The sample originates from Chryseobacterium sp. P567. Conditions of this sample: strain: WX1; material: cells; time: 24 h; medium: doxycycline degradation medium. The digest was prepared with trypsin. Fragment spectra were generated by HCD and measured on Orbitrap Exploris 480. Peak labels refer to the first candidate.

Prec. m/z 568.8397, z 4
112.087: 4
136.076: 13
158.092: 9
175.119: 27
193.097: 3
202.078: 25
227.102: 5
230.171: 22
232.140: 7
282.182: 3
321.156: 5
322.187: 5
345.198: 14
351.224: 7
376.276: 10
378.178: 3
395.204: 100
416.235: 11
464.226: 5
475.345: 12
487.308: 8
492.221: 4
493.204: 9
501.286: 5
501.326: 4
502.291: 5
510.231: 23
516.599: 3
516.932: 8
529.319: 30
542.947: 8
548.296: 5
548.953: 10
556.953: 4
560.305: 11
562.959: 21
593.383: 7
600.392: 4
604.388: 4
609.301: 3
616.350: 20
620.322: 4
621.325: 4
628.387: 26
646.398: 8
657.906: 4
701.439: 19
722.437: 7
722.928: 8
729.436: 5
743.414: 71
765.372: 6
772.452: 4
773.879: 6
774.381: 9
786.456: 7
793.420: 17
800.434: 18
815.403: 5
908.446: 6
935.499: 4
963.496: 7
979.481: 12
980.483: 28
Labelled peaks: {"y_1": 376.276, "y_2": 475.345, "y_3": 604.388, "y_4": 701.439, "y_4^2": 351.224, "y_8^2": 722.928, "y_9^2": 772.452, "b_2": 487.308, "b_3": 616.350, "b_4": 729.436, "b_6^2": 593.383, "b_7^2": 657.906, "b_9^2": 786.456, "whole tag": 230.171}
Assignment: K(tmt)EEIVK(tmt)EEQPEVK(tmt) (0.90); else (tmt)-KEEIVK(tmt)EEQPEVK(tmt) (0.05)
PTMs: a TMT 6/10/11-plex tag on K1, a TMT 6/10/11-plex tag on K6 and a TMT 6/10/11-plex tag on K13
Error: +0.1 ppm
Backbone bonds with an ion: 10 of 12
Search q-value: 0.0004
Protein: Translation initiation factor IF-2 (infB, A0A411DR33)
Residues: 131-143
Measured neutral mass: 2271.330 Da
Order not shown by the fragments: K1-E2, E8-Q9